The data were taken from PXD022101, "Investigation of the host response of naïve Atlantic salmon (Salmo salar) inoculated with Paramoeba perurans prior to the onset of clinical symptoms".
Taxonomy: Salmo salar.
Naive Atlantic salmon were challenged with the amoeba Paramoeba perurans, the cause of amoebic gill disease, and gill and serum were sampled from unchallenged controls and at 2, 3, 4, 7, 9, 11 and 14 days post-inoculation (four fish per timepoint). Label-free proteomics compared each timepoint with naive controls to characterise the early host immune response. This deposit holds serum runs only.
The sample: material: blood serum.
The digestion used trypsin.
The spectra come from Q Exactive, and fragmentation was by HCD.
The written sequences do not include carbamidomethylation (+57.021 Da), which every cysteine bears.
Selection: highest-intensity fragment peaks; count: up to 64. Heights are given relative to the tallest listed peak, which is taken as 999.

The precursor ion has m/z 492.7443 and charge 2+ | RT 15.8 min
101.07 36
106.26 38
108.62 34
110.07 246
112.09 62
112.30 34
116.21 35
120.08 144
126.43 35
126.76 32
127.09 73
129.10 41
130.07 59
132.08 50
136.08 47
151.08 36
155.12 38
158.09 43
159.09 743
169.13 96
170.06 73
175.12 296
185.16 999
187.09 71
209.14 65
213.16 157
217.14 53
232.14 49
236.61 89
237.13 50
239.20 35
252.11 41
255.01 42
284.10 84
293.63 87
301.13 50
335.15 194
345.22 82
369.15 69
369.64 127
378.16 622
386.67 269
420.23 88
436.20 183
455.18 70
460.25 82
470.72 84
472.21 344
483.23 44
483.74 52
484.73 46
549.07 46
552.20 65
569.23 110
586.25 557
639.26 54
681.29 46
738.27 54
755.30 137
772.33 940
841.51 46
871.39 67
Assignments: 175.12 [y1 +R]; 335.15 [y2 +C]; 472.21 [y3 +H]; 586.25 [y4 +N]; 293.63 [y4^2+]; 772.33 [y5 +W]; 386.67 [y5^2+]; 436.20 [y6^2+ +V]; 213.16 [b2 +LV]; 158.09 [y1-17]; 455.18 [y3-17]; 569.23 [y4-17]; 755.30 [y5-17]; 378.16 [y5-17^2+]; 185.16 [a2]; 483.74 [p-18^2+]; 252.11 [int NH]; 301.13 [int WN]; 110.07 [imm(H)]; 112.09 [imm(R-17)]; 159.09 [imm(W)]
What it could be:
  LVWNHCR 99%
Mass error: -1.9 ppm | Explained intensity: 72% | Cleavages seen: 6 of 6 | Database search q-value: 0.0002 | Protein: Prothrombin (LOC106587117, A0A1S3PSI5) | Location: 259-265 | Species: Salmo salar | Neutral mass: 983.474 Da